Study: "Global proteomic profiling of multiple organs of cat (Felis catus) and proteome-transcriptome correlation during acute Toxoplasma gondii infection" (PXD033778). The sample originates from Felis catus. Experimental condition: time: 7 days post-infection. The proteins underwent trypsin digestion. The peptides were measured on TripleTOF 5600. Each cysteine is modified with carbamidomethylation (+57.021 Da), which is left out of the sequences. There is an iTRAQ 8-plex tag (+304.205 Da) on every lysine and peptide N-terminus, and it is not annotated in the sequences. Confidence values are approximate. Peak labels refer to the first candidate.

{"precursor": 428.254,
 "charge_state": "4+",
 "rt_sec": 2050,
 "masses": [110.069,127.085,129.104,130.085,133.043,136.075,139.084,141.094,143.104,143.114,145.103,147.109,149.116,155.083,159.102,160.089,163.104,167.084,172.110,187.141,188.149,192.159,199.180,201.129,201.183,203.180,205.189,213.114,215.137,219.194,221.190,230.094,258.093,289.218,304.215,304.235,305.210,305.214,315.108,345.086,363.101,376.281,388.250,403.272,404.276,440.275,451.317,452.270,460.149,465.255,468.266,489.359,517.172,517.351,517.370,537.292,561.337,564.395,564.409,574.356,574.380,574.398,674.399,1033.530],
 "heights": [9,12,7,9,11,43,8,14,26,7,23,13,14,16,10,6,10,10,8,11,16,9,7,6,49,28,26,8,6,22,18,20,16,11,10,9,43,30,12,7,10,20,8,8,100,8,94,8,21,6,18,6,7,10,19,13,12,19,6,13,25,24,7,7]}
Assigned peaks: y(1) +K = 451.317 | y(2) +L = 564.409 | y(5)²⁺ +SDI = 440.275 | b(1) +V = 404.276 | b(2) +L = 517.370 | b(3) +G = 574.380 | b(7) = 1033.530 | y(4)-NH3²⁺ = 388.250 | a(1) = 376.281 | internal-PCSD = 460.149 | imm. C(cam) = 133.043 | whole tag = 305.210
Peptide call: VLGPCSDILK
Estimated confidence: 99%
Share of listed intensity explained: 33%
Taxon: Felis catus
Measured neutral mass: 1708.987 Da